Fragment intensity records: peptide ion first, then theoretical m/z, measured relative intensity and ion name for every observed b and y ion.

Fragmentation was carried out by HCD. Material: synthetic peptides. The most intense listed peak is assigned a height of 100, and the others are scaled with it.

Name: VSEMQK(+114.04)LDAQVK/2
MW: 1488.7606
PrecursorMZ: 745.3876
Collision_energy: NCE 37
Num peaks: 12
147.11 73 y_1
187.11 39 b_2
246.18 69 y_2
316.15 40 b_3
374.24 21 y_3
445.28 97 y_4
560.30 84 y_5
652.34 11 y_10 2+
673.39 100 y_6
915.53 80 y_7
1043.58 17 y_8
1174.62 25 y_9

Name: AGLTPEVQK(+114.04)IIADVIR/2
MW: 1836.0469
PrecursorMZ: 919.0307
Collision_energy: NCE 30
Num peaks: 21
175.12 6 y_1
242.15 12 b_3
288.20 4 y_2
343.20 19 b_4
387.27 6 y_3
502.30 6 y_4
569.29 3 b_6
573.34 15 y_5
634.89 3 y_10 2+
668.36 3 b_7
686.42 15 y_6
747.94 100 y_12 2+
798.46 19 y_13 2+
799.50 14 y_7
1038.56 4 b_9
1041.64 15 y_8
1151.64 3 b_10
1169.70 19 y_9
1268.77 8 y_10
1397.81 4 y_11
1494.86 30 y_12

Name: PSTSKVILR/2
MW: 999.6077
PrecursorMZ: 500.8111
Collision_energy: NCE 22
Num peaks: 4
408.77 17 y_7 2+
452.28 33 y_8 2+
500.36 100 y_4
816.53 17 y_7

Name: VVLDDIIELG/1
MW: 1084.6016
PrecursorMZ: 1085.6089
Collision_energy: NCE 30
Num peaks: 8
189.12 5 y_2
199.14 38 b_2
312.23 23 b_3
427.26 22 b_4
542.28 100 b_5
655.37 72 b_6
768.45 12 b_7
897.49 13 b_8

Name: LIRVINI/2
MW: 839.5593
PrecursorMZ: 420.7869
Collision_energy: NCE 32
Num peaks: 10
132.10 49 y_1
227.18 11 b_2
246.14 9 y_2
364.24 20 y_6 2+
383.28 45 b_3
482.34 53 b_4
595.43 41 b_5
614.40 36 y_5
709.47 100 b_6
727.48 33 y_6